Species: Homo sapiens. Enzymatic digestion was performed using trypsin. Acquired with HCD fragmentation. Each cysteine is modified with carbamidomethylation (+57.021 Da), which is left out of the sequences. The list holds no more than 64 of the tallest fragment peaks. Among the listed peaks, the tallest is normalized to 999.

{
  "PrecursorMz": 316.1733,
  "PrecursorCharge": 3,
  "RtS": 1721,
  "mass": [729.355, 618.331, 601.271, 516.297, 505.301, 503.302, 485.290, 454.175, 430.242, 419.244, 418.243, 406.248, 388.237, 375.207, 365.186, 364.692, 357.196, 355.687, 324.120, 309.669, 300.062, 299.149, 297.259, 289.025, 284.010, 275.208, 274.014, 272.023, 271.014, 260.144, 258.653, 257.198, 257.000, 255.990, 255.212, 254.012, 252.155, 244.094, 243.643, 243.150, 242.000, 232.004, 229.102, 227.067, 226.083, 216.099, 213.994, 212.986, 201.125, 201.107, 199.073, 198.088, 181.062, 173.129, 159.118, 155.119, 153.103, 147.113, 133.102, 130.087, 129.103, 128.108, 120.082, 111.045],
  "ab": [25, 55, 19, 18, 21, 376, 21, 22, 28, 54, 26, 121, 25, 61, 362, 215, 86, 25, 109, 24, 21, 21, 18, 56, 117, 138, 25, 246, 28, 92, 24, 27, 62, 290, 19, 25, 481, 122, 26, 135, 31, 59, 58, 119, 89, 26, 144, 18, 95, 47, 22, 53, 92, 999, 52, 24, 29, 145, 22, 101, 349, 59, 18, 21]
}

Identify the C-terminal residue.
Lysine, written K.

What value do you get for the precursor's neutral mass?
The calculation (m/z − 1.00728) × 3 returns 945.498 Da.

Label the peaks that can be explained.
129.103 y_1-H2O
130.087 y_1-NH3
147.113 y_1
173.129 a_2
201.107 internal PM-CO
201.125 b_2
216.099 internal QD-CO
229.102 internal PM
243.643 y_4-NH3²⁺
244.094 internal QD
252.155 y_4²⁺
257.198 y_2-H2O
260.144 internal MK
275.208 y_2
309.669 y_5²⁺
357.196 internal PMK
364.692 y_6-H2O²⁺
365.186 y_6-NH3²⁺
388.237 y_3-H2O
406.248 y_3
430.242 y_7²⁺
485.290 y_4-H2O
503.302 y_4
618.331 y_5
729.355 y_6-NH3

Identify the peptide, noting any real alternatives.
- SLQDPMKK [0.99]

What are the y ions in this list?
y1, y2, y3, y4, y5 and y7.

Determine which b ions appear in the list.
b2.